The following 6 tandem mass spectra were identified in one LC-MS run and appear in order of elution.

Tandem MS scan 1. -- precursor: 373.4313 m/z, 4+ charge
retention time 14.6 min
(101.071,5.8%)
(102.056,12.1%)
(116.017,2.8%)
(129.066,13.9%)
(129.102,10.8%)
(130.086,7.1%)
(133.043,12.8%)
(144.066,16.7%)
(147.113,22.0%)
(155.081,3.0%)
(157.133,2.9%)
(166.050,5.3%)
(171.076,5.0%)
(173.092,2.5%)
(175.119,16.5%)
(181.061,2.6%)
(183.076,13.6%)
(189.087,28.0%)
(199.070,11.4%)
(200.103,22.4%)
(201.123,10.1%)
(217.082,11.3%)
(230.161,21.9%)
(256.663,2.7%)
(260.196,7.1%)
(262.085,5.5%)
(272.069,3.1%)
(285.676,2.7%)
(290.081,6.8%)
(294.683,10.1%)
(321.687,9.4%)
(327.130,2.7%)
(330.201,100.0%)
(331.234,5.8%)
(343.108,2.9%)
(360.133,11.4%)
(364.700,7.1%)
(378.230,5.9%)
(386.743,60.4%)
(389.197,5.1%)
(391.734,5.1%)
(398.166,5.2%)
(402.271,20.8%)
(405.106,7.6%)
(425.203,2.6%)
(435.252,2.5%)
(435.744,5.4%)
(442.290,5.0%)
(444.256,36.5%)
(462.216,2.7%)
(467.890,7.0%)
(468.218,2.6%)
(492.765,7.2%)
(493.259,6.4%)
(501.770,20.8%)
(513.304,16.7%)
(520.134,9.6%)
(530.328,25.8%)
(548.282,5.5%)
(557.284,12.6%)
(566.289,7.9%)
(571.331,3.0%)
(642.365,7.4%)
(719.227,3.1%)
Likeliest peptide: AQC[+57.0215]EDDLAEKRR (confidence 99%)
Cleavages seen: 9 of 11; Protein's organism: Homo sapiens; Observed mass: 1489.696 Da
Fragment assignments:
* 101.071 = Q immonium
* 102.056 = E immonium
* 133.043 = C(cam) immonium
* 175.119 = y1
* 183.076 = b2-NH3
* 200.103 = b2
* 230.161 = y3²⁺
* 262.085 = internal C[+57.0215]E-CO
* 272.069 = internal C[+57.0215]E-H2O
* 285.676 = y4-H2O²⁺
* 290.081 = internal C[+57.0215]E
* 294.683 = y4²⁺
* 321.687 = y5-NH3²⁺
* 330.201 = y5²⁺
* 343.108 = b3-NH3
* 360.133 = b3
* 378.230 = y6-NH3²⁺
* 386.743 = y6²⁺
* 405.106 = internal C[+57.0215]ED
* 435.252 = y7-H2O²⁺
* 435.744 = y7-NH3²⁺
* 442.290 = y3-NH3
* 444.256 = y7²⁺
* 492.765 = y8-H2O²⁺
* 493.259 = y8-NH3²⁺
* 501.770 = y8²⁺
* 520.134 = internal C[+57.0215]EDD
* 557.284 = y9-H2O²⁺
* 566.289 = y9²⁺
* 571.331 = y4-NH3
* 642.365 = y5-NH3
* 719.227 = b6

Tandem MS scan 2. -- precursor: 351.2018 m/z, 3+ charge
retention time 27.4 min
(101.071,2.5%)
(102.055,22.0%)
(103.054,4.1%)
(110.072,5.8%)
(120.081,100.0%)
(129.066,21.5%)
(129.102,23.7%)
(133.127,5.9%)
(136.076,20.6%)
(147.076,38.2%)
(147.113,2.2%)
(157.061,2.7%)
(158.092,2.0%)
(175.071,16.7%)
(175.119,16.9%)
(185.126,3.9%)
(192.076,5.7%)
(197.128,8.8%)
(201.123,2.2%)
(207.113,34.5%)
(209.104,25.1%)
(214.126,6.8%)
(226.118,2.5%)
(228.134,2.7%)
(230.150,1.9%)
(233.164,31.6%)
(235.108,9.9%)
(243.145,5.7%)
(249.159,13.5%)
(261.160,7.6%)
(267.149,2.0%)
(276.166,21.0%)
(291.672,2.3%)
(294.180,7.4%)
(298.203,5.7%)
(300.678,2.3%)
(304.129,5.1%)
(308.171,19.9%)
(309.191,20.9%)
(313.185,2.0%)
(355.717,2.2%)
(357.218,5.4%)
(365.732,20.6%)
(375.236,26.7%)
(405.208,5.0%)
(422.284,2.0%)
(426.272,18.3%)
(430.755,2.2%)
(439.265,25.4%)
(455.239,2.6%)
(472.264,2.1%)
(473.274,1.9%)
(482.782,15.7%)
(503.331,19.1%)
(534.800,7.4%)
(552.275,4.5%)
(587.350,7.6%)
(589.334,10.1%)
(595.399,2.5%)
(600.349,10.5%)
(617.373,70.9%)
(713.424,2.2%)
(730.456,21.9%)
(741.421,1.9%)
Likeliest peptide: SSFINKVTR (confidence 99%)
Cleavages seen: 8 of 8; Protein's organism: Homo sapiens; Observed mass: 1050.584 Da
Fragment assignments:
* 120.081 = F immonium
* 147.076 = a2
* 157.061 = b2-H2O
* 158.092 = y1-NH3
* 175.071 = b2
* 175.119 = y1
* 201.123 = internal VT
* 207.113 = internal SF-CO
* 228.134 = internal IN
* 233.164 = internal FI-CO
* 235.108 = internal SF
* 243.145 = internal NK
* 261.160 = internal FI
* 276.166 = y2
* 300.678 = y5-NH3²⁺
* 304.129 = b3-H2O
* 309.191 = y5²⁺
* 365.732 = y6²⁺
* 375.236 = y3
* 430.755 = y7-NH3²⁺
* 439.265 = y7²⁺
* 482.782 = y8²⁺
* 503.331 = y4
* 600.349 = y5-NH3
* 617.373 = y5
* 713.424 = y6-NH3
* 730.456 = y6

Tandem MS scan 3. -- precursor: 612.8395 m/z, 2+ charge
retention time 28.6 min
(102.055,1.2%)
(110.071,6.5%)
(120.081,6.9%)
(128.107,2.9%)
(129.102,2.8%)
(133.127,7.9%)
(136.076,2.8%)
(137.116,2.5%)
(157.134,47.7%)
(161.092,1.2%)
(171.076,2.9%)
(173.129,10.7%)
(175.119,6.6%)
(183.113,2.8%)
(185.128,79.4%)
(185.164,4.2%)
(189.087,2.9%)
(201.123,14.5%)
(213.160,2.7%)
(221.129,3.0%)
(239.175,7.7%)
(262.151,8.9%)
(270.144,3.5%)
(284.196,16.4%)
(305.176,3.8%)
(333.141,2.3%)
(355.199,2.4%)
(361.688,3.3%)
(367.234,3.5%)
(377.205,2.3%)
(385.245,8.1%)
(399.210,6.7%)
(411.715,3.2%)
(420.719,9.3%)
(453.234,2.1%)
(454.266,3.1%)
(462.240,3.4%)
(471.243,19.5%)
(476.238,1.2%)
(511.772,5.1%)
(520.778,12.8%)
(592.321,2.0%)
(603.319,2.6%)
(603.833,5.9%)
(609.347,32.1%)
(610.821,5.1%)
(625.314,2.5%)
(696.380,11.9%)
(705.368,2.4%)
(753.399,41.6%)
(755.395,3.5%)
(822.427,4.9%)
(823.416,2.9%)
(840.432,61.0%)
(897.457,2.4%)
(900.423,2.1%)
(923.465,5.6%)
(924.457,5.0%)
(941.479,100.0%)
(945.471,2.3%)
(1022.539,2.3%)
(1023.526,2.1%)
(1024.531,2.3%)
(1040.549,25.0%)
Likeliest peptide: ALVTSGSPLHSR (confidence 99%)
Cleavages seen: 9 of 11; Protein's organism: Homo sapiens; Observed mass: 1223.664 Da
Fragment assignments:
* 110.071 = H immonium
* 157.134 = a2
* 161.092 = internal TS-CO
* 171.076 = internal TS-H2O
* 173.129 = internal VT-CO
* 175.119 = y1
* 183.113 = internal VT-H2O
* 185.128 = b2
* 185.164 = internal LV-CO
* 189.087 = internal TS
* 201.123 = internal VT
* 213.160 = internal LV
* 262.151 = y2
* 284.196 = b3
* 333.141 = internal TSGS
* 355.199 = internal GSPL
* 367.234 = b4-H2O
* 377.205 = y7²⁺
* 385.245 = b4
* 399.210 = y3
* 411.715 = y8-H2O²⁺
* 420.719 = y8²⁺
* 454.266 = b5-H2O
* 462.240 = y9-H2O²⁺
* 471.243 = y9²⁺
* 511.772 = y10-H2O²⁺
* 520.778 = y10²⁺
* 592.321 = y5-NH3
* 603.833 = parent-H2O²⁺
* 609.347 = y5
* 696.380 = y6
* 753.399 = y7
* 822.427 = y8-H2O
* 840.432 = y8
* 923.465 = y9-H2O
* 924.457 = y9-NH3
* 941.479 = y9
* 1022.539 = y10-H2O
* 1023.526 = y10-NH3
* 1024.531 = y10-NH3 iso1
* 1040.549 = y10

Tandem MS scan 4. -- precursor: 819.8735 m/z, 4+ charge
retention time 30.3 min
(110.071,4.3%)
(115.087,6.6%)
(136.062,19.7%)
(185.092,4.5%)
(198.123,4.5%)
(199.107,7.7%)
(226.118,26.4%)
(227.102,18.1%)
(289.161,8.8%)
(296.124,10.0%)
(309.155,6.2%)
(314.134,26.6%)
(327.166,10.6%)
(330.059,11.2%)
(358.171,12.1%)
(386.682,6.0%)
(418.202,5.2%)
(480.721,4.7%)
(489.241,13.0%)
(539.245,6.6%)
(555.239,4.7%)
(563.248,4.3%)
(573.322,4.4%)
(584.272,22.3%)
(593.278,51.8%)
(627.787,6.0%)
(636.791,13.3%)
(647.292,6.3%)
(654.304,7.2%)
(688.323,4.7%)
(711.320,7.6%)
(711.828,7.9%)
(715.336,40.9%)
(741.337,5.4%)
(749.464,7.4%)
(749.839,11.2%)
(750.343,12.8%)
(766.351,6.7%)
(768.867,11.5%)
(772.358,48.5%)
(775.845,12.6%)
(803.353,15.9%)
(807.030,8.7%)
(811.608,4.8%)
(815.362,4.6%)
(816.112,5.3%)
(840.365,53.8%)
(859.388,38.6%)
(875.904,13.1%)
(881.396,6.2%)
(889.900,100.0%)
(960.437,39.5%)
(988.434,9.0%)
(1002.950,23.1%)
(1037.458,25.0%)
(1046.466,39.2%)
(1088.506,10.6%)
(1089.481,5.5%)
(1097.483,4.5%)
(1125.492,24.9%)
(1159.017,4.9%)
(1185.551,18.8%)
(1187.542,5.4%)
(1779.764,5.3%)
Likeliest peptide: RSSEEVDGQHPAQEEVPESPQTSGPEAENR (confidence 99%)
Cleavages seen: 19 of 29; Protein's organism: Homo sapiens; Observed mass: 3275.465 Da
Fragment assignments:
* 110.071 = H immonium
* 185.092 = internal SP
* 198.123 = internal PQ-CO
* 199.107 = internal PE-CO
* 226.118 = internal PQ
* 227.102 = internal PE
* 289.161 = y2
* 296.124 = internal PES-H2O
* 309.155 = internal PQT-H2O
* 314.134 = internal PES
* 327.166 = internal PQT
* 358.171 = y6²⁺
* 386.682 = y7²⁺
* 418.202 = y3
* 480.721 = y9²⁺
* 489.241 = y4
* 539.245 = internal PESPQ
* 555.239 = internal PAQEE
* 563.248 = b10²⁺
* 584.272 = y11-H2O²⁺
* 593.278 = y11²⁺
* 627.787 = y12-H2O²⁺
* 636.791 = y12²⁺
* 647.292 = b12²⁺
* 654.304 = internal PAQEEV
* 688.323 = b6
* 711.320 = b13²⁺
* 711.828 = b13²⁺ iso1
* 715.336 = y6
* 749.839 = y14²⁺
* 750.343 = y14²⁺ iso1
* 772.358 = y7
* 775.845 = b14²⁺
* 803.353 = b7
* 815.362 = parent-H2O⁴⁺
* 840.365 = b15²⁺
* 859.388 = y8
* 881.396 = b16-NH3²⁺
* 889.900 = b16²⁺
* 960.437 = y9
* 988.434 = b9
* 1002.950 = b18²⁺
* 1037.458 = b19-H2O²⁺
* 1046.466 = b19²⁺
* 1088.506 = y10
* 1125.492 = b10
* 1159.017 = b21²⁺
* 1185.551 = y11

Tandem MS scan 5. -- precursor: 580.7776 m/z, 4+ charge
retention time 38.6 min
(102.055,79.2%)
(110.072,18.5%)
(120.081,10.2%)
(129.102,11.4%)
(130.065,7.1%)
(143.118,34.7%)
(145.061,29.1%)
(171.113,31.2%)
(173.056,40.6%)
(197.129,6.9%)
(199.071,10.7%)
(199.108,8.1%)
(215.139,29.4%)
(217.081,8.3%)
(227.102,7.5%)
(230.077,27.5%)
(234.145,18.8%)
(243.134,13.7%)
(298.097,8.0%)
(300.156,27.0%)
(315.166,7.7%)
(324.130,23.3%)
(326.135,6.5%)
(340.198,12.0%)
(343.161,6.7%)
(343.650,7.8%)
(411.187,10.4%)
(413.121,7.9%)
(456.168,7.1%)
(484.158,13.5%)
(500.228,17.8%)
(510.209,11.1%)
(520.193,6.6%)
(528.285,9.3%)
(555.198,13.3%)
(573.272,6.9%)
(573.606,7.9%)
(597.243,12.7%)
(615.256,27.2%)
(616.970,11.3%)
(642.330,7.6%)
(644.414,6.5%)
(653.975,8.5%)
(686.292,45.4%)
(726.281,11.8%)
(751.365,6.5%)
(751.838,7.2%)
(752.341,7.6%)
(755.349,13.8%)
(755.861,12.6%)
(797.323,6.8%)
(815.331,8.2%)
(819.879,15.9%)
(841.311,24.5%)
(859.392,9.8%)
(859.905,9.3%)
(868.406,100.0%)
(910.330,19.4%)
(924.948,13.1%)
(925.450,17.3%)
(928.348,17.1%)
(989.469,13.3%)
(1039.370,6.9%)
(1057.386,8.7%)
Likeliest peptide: [+43.0058]-EGLELPEDEEEKKKMEESK (confidence 99%)
Cleavages seen: 8 of 18; Observed mass: 2319.081 Da
Fragment assignments:
* 102.055 = E immonium
* 129.102 = y1-H2O
* 145.061 = a1
* 173.056 = b1
* 230.077 = b2
* 234.145 = y2
* 300.156 = internal GLE
* 315.166 = a3
* 343.161 = b3
* 616.970 = y15³⁺
* 751.365 = y6
* 819.879 = y13²⁺
* 868.406 = y14²⁺
* 924.948 = y15²⁺
* 925.450 = y15²⁺ iso1
* 989.469 = y16²⁺
Probably co-isolated: DAHWSEDSEADC[+57.0215]HAL, 3+, precursor 581.56. Ions: b3 324.130, y3 340.198, y4 500.228, b4 510.209, b5 597.243, y5 615.256, y6 686.292, b6 726.281, y7 815.331, b7 841.311, b8 928.348, b9 1057.386

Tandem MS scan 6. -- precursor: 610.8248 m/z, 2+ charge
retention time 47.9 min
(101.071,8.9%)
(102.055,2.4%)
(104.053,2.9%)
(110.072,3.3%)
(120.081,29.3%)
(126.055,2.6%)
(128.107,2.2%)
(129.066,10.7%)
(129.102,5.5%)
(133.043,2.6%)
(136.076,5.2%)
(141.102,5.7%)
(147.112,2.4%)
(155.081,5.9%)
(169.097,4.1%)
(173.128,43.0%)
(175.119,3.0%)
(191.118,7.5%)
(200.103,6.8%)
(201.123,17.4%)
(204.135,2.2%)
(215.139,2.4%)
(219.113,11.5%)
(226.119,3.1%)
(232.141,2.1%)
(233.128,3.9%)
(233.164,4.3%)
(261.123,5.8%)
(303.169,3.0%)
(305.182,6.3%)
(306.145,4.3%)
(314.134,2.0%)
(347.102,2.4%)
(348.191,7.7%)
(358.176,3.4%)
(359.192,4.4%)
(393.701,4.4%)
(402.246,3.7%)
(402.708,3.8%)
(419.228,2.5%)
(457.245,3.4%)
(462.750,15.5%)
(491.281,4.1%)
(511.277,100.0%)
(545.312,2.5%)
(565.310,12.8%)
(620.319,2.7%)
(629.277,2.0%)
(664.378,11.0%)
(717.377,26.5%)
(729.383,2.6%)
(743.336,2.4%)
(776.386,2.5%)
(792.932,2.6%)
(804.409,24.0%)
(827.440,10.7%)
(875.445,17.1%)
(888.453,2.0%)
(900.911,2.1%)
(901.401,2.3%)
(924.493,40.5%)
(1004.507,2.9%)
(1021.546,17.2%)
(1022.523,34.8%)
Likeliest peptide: GAAPPYVYAVGR (confidence 99%)
Cleavages seen: 9 of 11; Protein's organism: Homo sapiens; Observed mass: 1219.635 Da
Fragment assignments:
* 101.071 = a2
* 129.066 = b2
* 136.076 = Y immonium
* 141.102 = internal AP-CO
* 169.097 = internal AP
* 175.119 = y1
* 200.103 = b3
* 232.141 = y2
* 233.128 = internal PY-CO
* 261.123 = internal PY
* 358.176 = internal PPY
* 402.246 = y4
* 457.245 = internal PPYV
* 462.750 = y8²⁺
* 511.277 = y9²⁺
* 565.310 = y5
* 664.378 = y6
* 827.440 = y7
* 924.493 = y8
* 1021.546 = y9

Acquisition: Biological source: Homo sapiens. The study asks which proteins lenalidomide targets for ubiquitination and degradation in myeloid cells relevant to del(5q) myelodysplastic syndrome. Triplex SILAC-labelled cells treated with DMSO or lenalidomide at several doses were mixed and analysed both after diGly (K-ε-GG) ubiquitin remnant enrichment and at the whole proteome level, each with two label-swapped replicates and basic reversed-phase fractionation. Sample details: extract: whole proteome; method: triplex SILAC (light/medium/heavy), basic reversed-phase fractionation, Q Exactive; silac mix: light lenalidomide 1 uM, medium lenalidomide 10 uM, heavy DMSO; fraction: 04. Digestion of the proteins employed trypsin. Acquired with HCD fragmentation.